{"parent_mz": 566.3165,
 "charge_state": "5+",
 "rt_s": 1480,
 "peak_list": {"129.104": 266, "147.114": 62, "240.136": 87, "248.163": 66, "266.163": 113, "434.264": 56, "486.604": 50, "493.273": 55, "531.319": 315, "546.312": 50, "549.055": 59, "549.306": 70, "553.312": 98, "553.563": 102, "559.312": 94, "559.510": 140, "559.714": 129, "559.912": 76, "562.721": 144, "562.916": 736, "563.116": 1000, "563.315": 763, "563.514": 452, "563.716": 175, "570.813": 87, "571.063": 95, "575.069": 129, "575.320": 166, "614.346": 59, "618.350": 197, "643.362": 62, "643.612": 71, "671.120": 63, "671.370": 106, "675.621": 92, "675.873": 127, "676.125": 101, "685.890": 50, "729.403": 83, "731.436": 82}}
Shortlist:
1. KEKVEKQDKEKPEKDKEISPSVTK 90%
PTMs: none
Calculated monoisotopic mass: 2826.5339 Da
Precursor error: +4.3 ppm
Intensity explained: 68%
Cleavages seen: 8 of 23
From protein: RING1 and YY1-binding protein (RYBP, Q8N488)
Residues: 81-104
Precursor neutral mass: 2826.546 Da
Order not shown by the fragments: K1-D8, K9-K11, P12-E17, S21-V22
Fragment ions: y1-H2O 129.104; y1 147.114; b2-H2O 240.136; y2 248.163; y5++ 266.163; y4 434.264; y13+++ 486.604; b8++ 493.273; y5 531.319; prec-H2O^5 562.721; prec-NH3^5 562.916; prec-NH3^5 iso1 563.116; prec-NH3^5 iso2 563.315; prec-NH3^5 iso3 563.514; y6 618.350; b11++ 685.890; y13++ 729.403; y7 731.436

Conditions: This sample is of Homo sapiens origin. The protease used was trypsin. MS2 fragmentation method: HCD.